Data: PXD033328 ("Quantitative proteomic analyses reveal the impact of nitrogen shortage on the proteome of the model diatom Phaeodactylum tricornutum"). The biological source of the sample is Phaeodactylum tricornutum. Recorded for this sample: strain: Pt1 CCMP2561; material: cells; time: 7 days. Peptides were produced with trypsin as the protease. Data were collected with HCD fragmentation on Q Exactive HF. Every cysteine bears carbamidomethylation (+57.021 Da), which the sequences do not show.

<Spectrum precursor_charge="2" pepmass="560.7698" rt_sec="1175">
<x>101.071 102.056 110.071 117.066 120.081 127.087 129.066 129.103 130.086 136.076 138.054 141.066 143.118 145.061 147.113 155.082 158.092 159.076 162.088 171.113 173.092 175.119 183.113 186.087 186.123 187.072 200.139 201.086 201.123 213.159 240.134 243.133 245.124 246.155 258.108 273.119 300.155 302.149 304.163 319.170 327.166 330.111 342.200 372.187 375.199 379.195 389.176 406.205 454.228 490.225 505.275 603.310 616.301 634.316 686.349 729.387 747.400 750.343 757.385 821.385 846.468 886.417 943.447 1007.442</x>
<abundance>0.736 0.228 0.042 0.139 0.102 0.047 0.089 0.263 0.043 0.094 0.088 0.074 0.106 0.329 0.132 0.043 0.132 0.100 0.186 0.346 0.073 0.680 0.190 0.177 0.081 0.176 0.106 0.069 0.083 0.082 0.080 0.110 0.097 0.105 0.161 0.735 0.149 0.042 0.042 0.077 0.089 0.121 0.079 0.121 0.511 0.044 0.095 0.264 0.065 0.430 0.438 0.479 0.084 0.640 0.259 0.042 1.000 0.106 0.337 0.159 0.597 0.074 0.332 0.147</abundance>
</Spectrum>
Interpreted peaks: 102.056 = immonium E, 143.118 = a2, 158.092 = y1-NH3, 171.113 = b2, 175.119 = y1, 258.108 = GEA internal, 300.155 = b3, 304.163 = y2, 375.199 = y3, 454.228 = b5-CH4SO, 490.225 = y4, 603.310 = y5, 686.349 = y6-CH4SO, 750.343 = y6, 757.385 = y7-CH4SO, 821.385 = y7, 943.447 = y9-CH4SO, 1007.442 = y9
First choice: LGEAM(+15.99)IDAER
Assignment confidence: very high
Modifications: oxidation on M5
Mass error: +1.8 ppm
Matched intensity: 36%
Protein's organism: Phaeodactylum tricornutum
Likely interfering peptide: SGQVLEVSGSR [z=2] - 145.061 = b2, 273.119 = b3, 319.170 = y3, 372.187 = b4, 406.205 = y4, 505.275 = y5, 634.316 = y6, 747.400 = y7, 846.468 = y8